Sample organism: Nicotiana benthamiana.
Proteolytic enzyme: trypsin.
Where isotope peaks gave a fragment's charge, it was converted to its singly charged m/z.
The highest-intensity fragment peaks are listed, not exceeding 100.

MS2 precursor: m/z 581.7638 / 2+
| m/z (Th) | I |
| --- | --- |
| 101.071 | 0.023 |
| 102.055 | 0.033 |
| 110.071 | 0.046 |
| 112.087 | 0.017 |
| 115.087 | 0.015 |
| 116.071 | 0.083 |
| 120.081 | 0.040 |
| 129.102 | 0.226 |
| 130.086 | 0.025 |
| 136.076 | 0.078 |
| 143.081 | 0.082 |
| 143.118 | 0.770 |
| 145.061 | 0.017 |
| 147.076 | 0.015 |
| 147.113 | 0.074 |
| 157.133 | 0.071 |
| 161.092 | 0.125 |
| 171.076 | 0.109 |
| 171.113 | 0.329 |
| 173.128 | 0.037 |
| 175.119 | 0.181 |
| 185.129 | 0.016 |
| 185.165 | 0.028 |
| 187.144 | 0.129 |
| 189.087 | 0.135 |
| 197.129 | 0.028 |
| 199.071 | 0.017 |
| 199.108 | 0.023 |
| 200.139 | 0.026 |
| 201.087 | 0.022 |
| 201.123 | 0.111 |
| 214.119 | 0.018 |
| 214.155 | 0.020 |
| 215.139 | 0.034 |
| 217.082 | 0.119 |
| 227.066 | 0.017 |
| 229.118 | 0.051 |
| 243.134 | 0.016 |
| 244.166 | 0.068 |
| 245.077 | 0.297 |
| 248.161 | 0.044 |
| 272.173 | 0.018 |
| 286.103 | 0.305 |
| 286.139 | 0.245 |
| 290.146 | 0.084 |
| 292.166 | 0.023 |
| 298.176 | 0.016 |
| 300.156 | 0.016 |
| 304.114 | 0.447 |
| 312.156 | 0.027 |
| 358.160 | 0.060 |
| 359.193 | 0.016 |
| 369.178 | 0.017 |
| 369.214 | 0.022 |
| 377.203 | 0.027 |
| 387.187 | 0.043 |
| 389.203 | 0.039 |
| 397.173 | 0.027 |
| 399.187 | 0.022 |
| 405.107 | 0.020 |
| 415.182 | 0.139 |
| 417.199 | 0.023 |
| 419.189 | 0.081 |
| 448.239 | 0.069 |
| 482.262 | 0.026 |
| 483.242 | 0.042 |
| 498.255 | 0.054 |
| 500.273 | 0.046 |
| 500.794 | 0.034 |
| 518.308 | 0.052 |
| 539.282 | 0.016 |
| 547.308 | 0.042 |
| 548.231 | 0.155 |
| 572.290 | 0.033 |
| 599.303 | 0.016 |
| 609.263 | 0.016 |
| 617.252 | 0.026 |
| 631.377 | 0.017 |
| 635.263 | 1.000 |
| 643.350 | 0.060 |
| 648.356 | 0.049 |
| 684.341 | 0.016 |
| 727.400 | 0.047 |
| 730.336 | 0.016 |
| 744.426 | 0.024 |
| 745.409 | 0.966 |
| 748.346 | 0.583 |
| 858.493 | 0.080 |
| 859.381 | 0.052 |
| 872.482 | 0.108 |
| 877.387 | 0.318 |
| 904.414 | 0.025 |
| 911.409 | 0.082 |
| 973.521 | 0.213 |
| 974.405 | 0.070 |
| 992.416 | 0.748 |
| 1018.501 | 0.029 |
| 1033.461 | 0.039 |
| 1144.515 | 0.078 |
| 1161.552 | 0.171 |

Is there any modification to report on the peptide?
No modifications to list.

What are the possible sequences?
GLDELSEEDR, secure

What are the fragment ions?
102.055 (imm(E)), 112.087 (imm(R-NH3)), 143.118 (a2), 171.113 (b2), 173.128 (int. LS-CO), 175.119 (y1), 189.087 (int. SE-CO), 199.071 (int. SE-H2O), 201.123 (int. LS), 215.139 (int. EL-CO), 217.082 (int. SE), 227.066 (int. DE-H2O), 229.118 (int. LD), 243.134 (int. EL), 245.077 (int. DE), 286.139 (b3), 290.146 (y2), 358.160 (int. LDE), 387.187 (a4), 397.173 (b4-H2O), 415.182 (b4), 419.189 (y3), 548.231 (y4), 617.252 (y5-H2O), 635.263 (y5), 730.336 (y6-H2O), 748.346 (y6), 859.381 (y7-H2O), 877.387 (y7), 974.405 (y8-H2O), 992.416 (y8)

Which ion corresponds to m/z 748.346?
Peak m/z 748.346 -> y6: the last 6 residues (LSEEDR), charge 1+.